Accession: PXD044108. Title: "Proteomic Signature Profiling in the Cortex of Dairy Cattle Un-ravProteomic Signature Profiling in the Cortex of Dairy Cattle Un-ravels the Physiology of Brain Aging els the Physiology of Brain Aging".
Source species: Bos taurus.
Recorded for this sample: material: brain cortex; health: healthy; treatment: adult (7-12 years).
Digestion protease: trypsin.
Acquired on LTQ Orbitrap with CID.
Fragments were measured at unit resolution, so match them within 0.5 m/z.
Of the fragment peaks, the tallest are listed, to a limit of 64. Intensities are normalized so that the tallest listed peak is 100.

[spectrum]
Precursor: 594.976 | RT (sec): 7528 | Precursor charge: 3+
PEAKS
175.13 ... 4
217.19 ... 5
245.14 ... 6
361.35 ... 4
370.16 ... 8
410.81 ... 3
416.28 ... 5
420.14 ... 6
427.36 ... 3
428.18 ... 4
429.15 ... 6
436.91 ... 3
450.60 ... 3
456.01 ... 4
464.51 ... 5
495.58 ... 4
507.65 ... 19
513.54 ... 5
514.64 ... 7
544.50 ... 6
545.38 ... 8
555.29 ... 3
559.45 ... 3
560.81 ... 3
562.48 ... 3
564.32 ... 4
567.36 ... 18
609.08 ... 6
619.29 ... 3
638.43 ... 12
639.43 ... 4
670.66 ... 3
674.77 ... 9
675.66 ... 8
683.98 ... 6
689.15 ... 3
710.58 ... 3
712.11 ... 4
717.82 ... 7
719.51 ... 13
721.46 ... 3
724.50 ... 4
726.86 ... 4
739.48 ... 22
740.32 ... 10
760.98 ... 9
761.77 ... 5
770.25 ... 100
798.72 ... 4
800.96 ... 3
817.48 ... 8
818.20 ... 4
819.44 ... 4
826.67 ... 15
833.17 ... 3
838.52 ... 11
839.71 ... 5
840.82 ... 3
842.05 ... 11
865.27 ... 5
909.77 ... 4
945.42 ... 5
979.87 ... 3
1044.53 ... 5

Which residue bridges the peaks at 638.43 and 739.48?
Taking the difference yields 101.05, in agreement with threonine (T), residue mass 101.05.

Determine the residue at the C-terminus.
Lysine, K.

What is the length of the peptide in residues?
The peptide has 16 residues.

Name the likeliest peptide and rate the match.
MLTAEEKAAVTAFWSK 99%

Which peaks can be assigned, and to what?
ion	m/z
b2+	245.14
y4+	567.36
b12++	609.08
y5+	638.43
y5+ iso1	639.43
y12++	683.98
y13++	719.51
y6-H2O+	721.46
y6+	739.48
y6+ iso1	740.32
y14-H2O++	760.98
y14++	770.25
y15++	826.67
y7+	838.52
y7+ iso1	839.71
b10+	1044.53